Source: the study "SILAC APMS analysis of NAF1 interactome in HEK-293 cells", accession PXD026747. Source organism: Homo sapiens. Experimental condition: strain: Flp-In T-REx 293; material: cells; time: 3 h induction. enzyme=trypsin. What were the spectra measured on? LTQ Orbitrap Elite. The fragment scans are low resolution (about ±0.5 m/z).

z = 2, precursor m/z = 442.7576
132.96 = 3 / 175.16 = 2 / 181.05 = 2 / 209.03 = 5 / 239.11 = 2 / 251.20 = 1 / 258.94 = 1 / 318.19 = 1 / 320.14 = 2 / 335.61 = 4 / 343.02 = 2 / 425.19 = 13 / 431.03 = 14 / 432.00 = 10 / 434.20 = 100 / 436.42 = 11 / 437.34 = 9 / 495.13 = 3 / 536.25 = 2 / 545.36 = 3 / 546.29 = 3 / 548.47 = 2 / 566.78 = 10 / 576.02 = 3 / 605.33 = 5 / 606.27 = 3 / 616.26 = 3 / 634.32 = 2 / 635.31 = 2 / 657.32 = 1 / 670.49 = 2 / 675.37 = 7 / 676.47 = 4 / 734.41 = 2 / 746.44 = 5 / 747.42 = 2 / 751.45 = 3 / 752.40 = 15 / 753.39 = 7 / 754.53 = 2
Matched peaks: 752.40 is y7; 753.39 is y7 isotope
Proposed peptide: K[Label:2H(4)]FGNPGEK[Label:2H(4)] (98%)
Formula: C39H53[2H]8N11O12; Monoisotopic mass: 883.5003 Da; Precursor error: +0.4 ppm; Bonds covered: 1 of 7; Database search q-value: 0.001; Source protein: Probable ATP-dependent RNA helicase DDX5 (DDX5, P17844); Location: 33-40; Taxon: Homo sapiens; Neutral mass: 883.501 Da; Stretches of unproven order: F2-K8